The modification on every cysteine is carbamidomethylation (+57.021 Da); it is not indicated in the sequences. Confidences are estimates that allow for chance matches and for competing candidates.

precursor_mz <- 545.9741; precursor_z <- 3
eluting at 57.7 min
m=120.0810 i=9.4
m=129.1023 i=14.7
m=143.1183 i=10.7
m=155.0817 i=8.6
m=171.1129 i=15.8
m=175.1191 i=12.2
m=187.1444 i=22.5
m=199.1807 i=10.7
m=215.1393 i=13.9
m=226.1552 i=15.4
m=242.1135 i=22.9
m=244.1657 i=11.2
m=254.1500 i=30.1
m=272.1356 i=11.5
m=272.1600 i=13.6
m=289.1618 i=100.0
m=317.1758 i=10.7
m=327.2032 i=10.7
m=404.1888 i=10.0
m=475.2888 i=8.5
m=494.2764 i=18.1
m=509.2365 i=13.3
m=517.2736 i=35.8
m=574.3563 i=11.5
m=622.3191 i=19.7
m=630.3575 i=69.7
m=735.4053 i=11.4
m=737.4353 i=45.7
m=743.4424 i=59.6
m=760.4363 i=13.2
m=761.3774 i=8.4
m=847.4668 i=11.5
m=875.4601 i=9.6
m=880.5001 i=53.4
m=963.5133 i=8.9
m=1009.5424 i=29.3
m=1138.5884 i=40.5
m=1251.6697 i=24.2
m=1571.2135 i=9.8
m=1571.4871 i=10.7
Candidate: LGTLLEEHLILDNR, 0.99
Formula: C72H122N20O23 | Share of listed intensity explained: 68% | Bond coverage: 12 of 13 | Protein's organism: Schistosoma mansoni | Order not shown by the fragments: L1-G2
Interpreted peaks:
y2+: 289.16
y5+: 630.36
y6+: 743.44
y7+: 880.50
y9+: 1138.59
y4+: 517.27
b3-H2O+: 254.15
y8+: 1009.54
y10+: 1251.67
internal-TL-CO: 187.14
b2+: 171.11
internal-TL: 215.14
b3+: 272.16
internal-LEEH: 509.24
y1+: 175.12
y2-NH3+: 272.14
a3+: 244.17
a2+: 143.12
y3+: 404.19
b8-H2O+: 875.46

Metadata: Species sampled: Schistosoma mansoni. The sample: material: esophageal fragment; time: adult, 45 days after mouse infection. Proteolytic enzyme: trypsin.